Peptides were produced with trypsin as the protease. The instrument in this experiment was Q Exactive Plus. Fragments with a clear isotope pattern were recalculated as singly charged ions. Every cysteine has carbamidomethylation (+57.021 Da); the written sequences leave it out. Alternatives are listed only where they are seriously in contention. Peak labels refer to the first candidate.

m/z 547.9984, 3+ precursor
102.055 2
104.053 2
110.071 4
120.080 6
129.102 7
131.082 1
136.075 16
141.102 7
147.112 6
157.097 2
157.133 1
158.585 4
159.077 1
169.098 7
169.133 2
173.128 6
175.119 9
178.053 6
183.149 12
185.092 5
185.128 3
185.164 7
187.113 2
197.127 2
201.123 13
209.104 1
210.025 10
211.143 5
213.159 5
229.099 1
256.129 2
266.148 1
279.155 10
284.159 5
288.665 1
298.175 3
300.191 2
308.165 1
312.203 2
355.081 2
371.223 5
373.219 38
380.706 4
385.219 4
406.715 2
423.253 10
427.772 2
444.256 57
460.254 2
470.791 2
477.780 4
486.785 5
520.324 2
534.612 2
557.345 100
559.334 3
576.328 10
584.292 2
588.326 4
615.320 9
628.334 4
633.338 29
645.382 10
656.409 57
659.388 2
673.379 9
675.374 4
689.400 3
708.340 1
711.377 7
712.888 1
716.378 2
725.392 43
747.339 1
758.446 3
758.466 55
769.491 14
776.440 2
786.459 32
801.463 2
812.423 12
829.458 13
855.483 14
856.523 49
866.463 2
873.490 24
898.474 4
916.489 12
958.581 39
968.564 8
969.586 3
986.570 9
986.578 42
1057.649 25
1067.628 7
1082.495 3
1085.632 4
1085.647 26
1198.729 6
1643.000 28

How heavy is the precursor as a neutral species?
1640.973 Da = 3 × (m/z − 1.00728).

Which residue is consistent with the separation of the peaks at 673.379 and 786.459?
Gap of 113.080 observed, consistent with residue mass 113.084 for leucine or isoleucine (L/I).

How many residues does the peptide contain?
14 amino acid residues.

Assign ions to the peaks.
175.119: y1
373.219: y3
187.113: y3++
444.256: y4
557.345: y5
656.409: y6
769.491: y7
856.523: y8
576.328: b4
288.665: b4++
673.379: b5
786.459: b6
873.490: b7
986.578: b8
1085.647: b9
1198.729: b10
385.219: b6-NH3++
855.483: b7-H2O
968.564: b8-H2O
1067.628: b9-H2O
645.382: a5
758.466: a6
958.581: a8
1057.649: a9
141.102: AP-CO internal
157.133: LA-CO internal
169.098: AP internal
173.128: IS-CO internal
183.149: PI-CO internal
185.128: LA internal
185.164: LV-CO internal
201.123: IS internal
211.143: PI internal
213.159: LV internal
298.175: PIS internal
300.191: SLV internal
136.075: immonium Y

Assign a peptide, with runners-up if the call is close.
RKQYPISLVLAPTR [0.99]